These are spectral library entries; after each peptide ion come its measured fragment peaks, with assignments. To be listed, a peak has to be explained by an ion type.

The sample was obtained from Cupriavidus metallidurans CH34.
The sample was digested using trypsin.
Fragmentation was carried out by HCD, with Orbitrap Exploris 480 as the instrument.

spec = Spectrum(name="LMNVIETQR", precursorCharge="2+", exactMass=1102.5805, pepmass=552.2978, peakList=[(158.092,91,"y1-NH3"),(175.118,296,"y1"),(186.124,255,"internal NV-CO"),(214.119,171,"internal NV"),(217.137,655,"a2"),(245.132,260,"b2"),(246.090,140,"internal MN"),(303.177,72,"y2"),(359.175,341,"b3"),(387.198,64,"y3-NH3"),(404.226,172,"y3"),(533.266,354,"y4"),(646.352,920,"y5"),(745.419,282,"y6"),(842.441,108,"y7-NH3"),(859.469,999,"y7"),(990.505,188,"y8")])
ID confidence: 99%

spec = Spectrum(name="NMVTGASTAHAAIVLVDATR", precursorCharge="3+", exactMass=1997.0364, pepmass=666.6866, peakList=[(175.119,494,"y1"),(218.096,999,"a2"),(229.064,232,"b2-NH3"),(246.090,685,"b2"),(345.159,421,"b3"),(347.206,248,"y3"),(674.386,239,"y6"),(773.455,447,"y7"),(776.922,264,"y16^2+"),(827.448,478,"y17^2+"),(827.948,640,"y17^2+ isotope"),(876.984,310,"y18^2+"),(877.493,364,"y18^2+ isotope"),(886.522,228,"y8"),(957.571,733,"y9"),(1028.612,549,"y10"),(1165.681,504,"y11")])
ID confidence: 98%